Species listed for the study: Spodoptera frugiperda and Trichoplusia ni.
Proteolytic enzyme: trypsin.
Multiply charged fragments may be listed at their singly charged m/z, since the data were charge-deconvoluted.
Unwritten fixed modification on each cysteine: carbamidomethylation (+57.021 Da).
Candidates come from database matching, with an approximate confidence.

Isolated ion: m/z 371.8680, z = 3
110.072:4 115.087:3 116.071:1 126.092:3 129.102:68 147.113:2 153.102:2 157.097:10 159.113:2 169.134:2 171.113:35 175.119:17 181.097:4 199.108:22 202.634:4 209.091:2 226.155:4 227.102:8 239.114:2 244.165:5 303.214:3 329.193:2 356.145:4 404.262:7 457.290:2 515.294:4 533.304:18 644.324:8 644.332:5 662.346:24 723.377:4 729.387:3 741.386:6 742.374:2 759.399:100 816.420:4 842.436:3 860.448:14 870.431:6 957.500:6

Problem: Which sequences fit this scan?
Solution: GVPTPEETKR
Confidence in the match: 0.99

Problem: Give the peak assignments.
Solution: [(129.102, "a2+"), (157.097, "b2+"), (171.113, "PT-CO internal"), (175.119, "y1+"), (181.097, "PT-H2O internal"), (199.108, "PT internal"), (202.634, "y3++"), (209.091, "PE-H2O internal"), (226.155, "a3+"), (227.102, "PE internal"), (303.214, "y2+"), (356.145, "PEE internal"), (404.262, "y3+"), (515.294, "y4-H2O+"), (533.304, "y4+"), (644.332, "y5-H2O+"), (662.346, "y5+"), (741.386, "y6-H2O+"), (742.374, "y6-NH3+"), (759.399, "y6+"), (842.436, "y7-H2O+"), (860.448, "y7+"), (957.500, "y8+")]